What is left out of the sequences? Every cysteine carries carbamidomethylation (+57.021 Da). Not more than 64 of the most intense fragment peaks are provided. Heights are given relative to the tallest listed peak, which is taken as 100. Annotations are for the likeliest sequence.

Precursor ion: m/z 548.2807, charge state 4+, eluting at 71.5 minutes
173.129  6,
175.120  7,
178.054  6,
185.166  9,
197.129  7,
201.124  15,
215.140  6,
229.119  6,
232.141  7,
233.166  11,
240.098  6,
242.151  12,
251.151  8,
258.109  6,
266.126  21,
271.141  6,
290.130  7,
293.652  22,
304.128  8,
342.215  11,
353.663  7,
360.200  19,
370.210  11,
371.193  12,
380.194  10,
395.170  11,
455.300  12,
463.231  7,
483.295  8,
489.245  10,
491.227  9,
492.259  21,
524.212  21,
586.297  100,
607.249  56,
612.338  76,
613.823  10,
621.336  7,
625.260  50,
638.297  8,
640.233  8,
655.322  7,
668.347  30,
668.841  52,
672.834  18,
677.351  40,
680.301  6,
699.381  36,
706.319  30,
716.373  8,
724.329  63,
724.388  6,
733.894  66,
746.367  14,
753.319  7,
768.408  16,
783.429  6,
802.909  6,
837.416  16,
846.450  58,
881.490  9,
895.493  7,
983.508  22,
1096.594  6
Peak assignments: 173.13 TV-CO internal, 175.12 y1, 201.12 TV internal, 232.14 y2, 240.10 QE-H2O internal, 242.15 IQ internal, 251.15 LH internal, 258.11 QE internal, 266.13 b2, 293.65 y5 2+, 304.13 b5-H2O 2+, 353.66 b6-H2O 2+, 360.20 y3, 371.19 IQE internal, 380.19 ELH internal, 395.17 b3, 489.25 y4, 492.26 y8 2+, 524.21 b4, 586.30 y5, 607.25 b5-H2O, 625.26 b5, 668.35 y11-H2O 2+, 668.84 y11-NH3 2+, 672.83 b11 2+, 677.35 y11 2+, 699.38 y6, 706.32 b6-H2O, 724.33 b6, 733.89 y12 2+, 746.37 b12 2+, 783.43 y13 2+, 802.91 b13 2+, 837.42 b7, 846.45 y7, 983.51 y8, 1096.59 y9
Top candidate: HQEETVIQELHFLPEQGR
Confidence: 99%
Alternative assignments: -
Modifications: none
Formula: C96H148N28O31
Theoretical neutral mass: 2189.0865 Da
Precursor error: +3.3 ppm
Share of listed intensity explained: 76%

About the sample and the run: Protease for the digest: trypsin. Fragment spectra were generated by HCD and measured on Q Exactive.